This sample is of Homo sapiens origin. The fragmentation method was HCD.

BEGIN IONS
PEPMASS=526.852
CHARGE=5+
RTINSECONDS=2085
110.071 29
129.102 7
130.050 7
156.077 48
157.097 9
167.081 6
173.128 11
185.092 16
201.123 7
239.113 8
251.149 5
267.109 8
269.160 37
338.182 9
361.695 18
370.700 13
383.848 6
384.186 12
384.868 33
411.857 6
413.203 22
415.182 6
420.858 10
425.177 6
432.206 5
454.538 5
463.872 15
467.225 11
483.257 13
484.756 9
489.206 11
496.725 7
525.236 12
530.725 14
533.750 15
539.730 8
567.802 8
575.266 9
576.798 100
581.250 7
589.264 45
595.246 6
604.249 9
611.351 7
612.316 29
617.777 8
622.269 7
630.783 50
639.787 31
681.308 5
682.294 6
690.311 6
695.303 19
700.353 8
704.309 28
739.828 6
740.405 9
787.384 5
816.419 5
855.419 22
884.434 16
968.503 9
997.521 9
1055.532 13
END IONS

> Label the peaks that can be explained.
156.077 y1 +H, 269.160 y2 +L, 384.186 y3 +D, 483.257 y4 +V, 611.351 y5 +K, 370.700 y6^2 +E, 855.419 y7 +D, 968.503 y8 +I, 484.756 y8^2, 1055.532 y9 +S, 576.798 y10^2 +P, 384.868 y10^3, 612.316 y11^2 +A, 201.123 b2 +VT, 338.182 b3 +H, 467.225 b4 +E, 432.206 b8^2, 496.725 b9^2 +E, 525.236 b10^2 +G, 589.264 b11^2 +Q, 639.787 b12^2 +T, 704.309 b13^2 +E, 739.828 b14^2 +A, 251.149 y2-H2O, 361.695 y6-H2O^2, 630.783 b12-H2O^2, 695.303 b13-H2O^2, 173.128 a2, 157.097 int PS-CO, 167.081 int PS-H2O, 185.092 int PS, 239.113 int TH, 267.109 int HE, 413.203 int PSID, 425.177 int SAHE, 110.071 imm. H

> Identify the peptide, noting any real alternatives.
VTHETSAHEGQTEAPSIDEKVDLH (0.99)